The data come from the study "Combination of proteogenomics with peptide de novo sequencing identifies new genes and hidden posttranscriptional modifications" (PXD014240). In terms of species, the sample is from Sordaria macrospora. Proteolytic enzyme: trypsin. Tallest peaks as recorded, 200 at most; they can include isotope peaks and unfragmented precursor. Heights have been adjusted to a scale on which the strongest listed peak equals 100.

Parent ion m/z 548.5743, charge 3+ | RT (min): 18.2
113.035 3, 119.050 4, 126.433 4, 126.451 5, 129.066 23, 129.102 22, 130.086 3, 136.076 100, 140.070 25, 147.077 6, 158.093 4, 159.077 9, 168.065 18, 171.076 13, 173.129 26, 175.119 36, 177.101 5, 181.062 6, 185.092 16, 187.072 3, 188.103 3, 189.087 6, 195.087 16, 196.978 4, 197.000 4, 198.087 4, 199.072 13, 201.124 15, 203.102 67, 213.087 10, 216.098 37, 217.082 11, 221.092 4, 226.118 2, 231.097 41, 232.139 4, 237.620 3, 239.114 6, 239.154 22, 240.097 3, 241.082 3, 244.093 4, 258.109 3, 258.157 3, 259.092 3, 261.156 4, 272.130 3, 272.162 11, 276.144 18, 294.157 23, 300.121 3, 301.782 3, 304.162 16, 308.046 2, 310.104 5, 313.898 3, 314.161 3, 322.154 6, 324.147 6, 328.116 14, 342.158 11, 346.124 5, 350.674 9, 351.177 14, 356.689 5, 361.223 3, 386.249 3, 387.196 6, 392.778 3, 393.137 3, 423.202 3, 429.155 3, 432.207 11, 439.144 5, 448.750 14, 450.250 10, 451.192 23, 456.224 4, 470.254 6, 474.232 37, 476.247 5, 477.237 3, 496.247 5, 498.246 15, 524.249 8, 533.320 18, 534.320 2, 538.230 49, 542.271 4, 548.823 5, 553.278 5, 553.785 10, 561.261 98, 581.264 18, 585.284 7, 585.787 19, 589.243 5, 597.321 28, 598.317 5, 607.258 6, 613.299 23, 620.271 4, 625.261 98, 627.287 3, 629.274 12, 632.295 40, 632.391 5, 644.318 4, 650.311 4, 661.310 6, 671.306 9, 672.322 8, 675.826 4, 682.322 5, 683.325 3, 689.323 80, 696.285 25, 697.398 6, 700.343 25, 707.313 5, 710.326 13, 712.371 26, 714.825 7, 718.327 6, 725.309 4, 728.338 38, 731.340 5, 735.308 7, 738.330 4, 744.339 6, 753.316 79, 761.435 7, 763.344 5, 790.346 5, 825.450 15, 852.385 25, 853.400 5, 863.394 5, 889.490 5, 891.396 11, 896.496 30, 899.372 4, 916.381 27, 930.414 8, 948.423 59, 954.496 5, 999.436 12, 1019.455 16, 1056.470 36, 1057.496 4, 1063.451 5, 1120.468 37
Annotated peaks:
y1 +R	175.119
y2 +E	304.162
y3 +M(ox)	451.192
y4 +S	538.230
y5 +S	625.261
y6 +A	696.285
y7 +G	753.316
y8 +Y	916.381
y9 +F	1063.451
y10 +G	1120.468
y11^2 +H	629.274
y13^2 +GV	707.313
b2 +TE	231.097
b5 +GVH	524.249
b6 +G	581.264
b7 +F	728.338
b8 +Y	891.396
b9 +G	948.423
b10 +A	1019.455
b14^2	735.308
y1-17	158.093
y3-64	387.196
y4-64	474.232
y5-64	561.261
y5-18	607.258
y6-64	632.295
y7-64	689.323
y8-64	852.385
y8-17	899.372
y10-64	1056.470
y11-18^2	620.271
b2-18	213.087
b7-18	710.326
b9-18	930.414
a2	203.102
a5	496.247
a7	700.343
int GA	129.066
int AS	159.077
int EG	187.072
int HG	195.087
int GAS-18	198.087
int GAS	216.098
int YG	221.092
int GVH	294.157
int HGF	342.158
int GVHG	351.177
imm. Y	136.076
Plausible peptides:
1. TEGVHGFYGASSM(ox)ER - near certain, 99%
PTMs: oxidation on M13
Precursor error: -2.1 ppm
Bonds covered: 12 of 14
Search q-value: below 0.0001
Protein: TIM-barrel domain-containing protein (SMACR_01552, A0A8S9A5B7)
Observed mass: 1642.701 Da
Probably co-isolated: TVALVHDVSR (2+), giving b2 201.124, b3 272.162, y4 476.247, y6 712.371, y8 896.496